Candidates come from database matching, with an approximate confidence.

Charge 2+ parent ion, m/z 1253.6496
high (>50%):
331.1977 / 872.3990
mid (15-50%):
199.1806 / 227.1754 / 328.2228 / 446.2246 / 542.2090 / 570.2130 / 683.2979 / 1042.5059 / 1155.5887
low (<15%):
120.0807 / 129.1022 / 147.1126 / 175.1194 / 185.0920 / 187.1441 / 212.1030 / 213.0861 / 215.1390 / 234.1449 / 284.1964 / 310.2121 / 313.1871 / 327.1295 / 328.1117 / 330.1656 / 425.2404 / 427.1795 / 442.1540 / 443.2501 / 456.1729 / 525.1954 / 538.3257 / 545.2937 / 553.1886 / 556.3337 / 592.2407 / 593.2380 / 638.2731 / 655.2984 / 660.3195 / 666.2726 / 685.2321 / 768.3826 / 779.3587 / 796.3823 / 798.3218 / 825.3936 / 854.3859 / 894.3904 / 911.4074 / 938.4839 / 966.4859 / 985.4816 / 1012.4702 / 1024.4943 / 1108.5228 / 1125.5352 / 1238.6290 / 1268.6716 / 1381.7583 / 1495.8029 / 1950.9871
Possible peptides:
1. ILTLDPNDENIILGIPDDVDPSK (0.95)
Chemical formula: C110H180N26O40 | Mass error: -0.1 ppm | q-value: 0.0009 | Neutral mass: 2505.285 Da | Residues whose order the peaks leave open: L4-D5, P6-E9, P16-D17
Annotation: 147.1126 y1 +K, 234.1449 y2 +S, 331.1977 y3 +P, 446.2246 y4 +D, 545.2937 y5 +V, 660.3195 y6 +D, 872.3990 y8 +PD, 985.4816 y9 +I, 1042.5059 y10 +G, 1155.5887 y11 +L, 1268.6716 y12 +I, 1381.7583 y13 +I, 1495.8029 y14 +N, 227.1754 b2 +IL, 328.2228 b3 +T, 556.3337 b5 +LD, 1125.5352 b10, 1238.6290 b11 +I, 129.1022 y1-18, 313.1871 y3-18, 854.3859 y8-18, 1024.4943 y10-18, 310.2121 b3-18, 538.3257 b5-18, 1108.5228 b10-17, 199.1806 a2, 185.0920 int(PS), 187.1441 int(LT-28), 212.1030 int(PN), 213.0861 int(DP), 215.1390 int(LT), 284.1964 int(ILG), 327.1295 int(DPN), 328.1117 int(PDD), 330.1656 int(TLD), 427.1795 int(PDDV), 442.1540 int(DPND), 443.2501 int(LTLD), 456.1729 int(PNDE), 542.2090 int(PDDVD), 570.2130 int(PNDEN), 683.2979 int(PNDENI)

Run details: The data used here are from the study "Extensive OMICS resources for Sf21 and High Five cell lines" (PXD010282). Species in the dataset: Spodoptera frugiperda and Trichoplusia ni. Sample conditions: strain: Sf21; material: cells; extract: tryptic peptides, high pH reversed-phase prefractionated; method: MaxQuant Andromeda peak list, HCD FTMS. Protein cleavage by trypsin. Where isotope peaks gave a fragment's charge, it was converted to its singly charged m/z.